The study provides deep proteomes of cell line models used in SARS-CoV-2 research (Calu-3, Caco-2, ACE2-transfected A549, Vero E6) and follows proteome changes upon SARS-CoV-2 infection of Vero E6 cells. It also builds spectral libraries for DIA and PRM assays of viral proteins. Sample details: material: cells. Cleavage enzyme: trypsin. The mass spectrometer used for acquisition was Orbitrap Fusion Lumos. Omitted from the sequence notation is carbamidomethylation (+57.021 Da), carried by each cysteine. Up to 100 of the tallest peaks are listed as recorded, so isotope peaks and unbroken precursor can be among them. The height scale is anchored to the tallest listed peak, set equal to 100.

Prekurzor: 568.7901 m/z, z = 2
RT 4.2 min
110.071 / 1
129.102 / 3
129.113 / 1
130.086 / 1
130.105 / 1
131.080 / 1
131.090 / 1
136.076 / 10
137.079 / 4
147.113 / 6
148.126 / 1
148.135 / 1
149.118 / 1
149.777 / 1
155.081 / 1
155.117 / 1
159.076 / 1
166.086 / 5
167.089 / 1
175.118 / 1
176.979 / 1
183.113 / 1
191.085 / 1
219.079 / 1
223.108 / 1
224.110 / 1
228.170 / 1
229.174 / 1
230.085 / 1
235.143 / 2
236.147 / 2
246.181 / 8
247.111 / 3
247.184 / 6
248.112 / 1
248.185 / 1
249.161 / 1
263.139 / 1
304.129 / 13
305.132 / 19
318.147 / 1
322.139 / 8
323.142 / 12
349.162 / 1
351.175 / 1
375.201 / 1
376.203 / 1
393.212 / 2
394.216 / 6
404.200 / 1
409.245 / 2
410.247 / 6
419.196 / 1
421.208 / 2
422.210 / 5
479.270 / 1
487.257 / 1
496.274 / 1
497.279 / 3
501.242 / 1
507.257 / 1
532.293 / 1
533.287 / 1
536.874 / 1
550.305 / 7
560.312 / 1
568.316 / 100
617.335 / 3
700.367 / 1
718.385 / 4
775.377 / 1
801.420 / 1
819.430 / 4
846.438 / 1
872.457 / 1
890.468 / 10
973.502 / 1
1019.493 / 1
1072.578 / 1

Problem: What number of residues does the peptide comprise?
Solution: 11 residues in total.

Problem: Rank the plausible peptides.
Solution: VM(ox)ATTGGTNLR, probability 0.99

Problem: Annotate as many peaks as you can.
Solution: 129.113 = imm. R | 175.118 = y1 | 183.113 = b2-CH4SO | 247.111 = b2 | 248.112 = b2 isotope | 318.147 = b3 | 419.196 = b4 | 560.312 = y5 | 617.335 = y6 | 700.367 = y7-H2O | 718.385 = y7 | 801.420 = y8-H2O | 819.430 = y8 | 872.457 = y9-H2O | 890.468 = y9 | 973.502 = y10-CH4SO | 1019.493 = y10-H2O

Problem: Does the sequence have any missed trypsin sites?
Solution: Missed sites: 0.

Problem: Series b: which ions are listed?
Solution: b2, b3 and b4.

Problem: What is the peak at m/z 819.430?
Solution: At m/z 819.430 the ion is y8, which denotes the last 8 residues (TTGGTNLR), charge 1+.

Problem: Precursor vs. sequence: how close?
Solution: Using the theoretical m/z of 568.7901, one obtains an error of +0.1 ppm.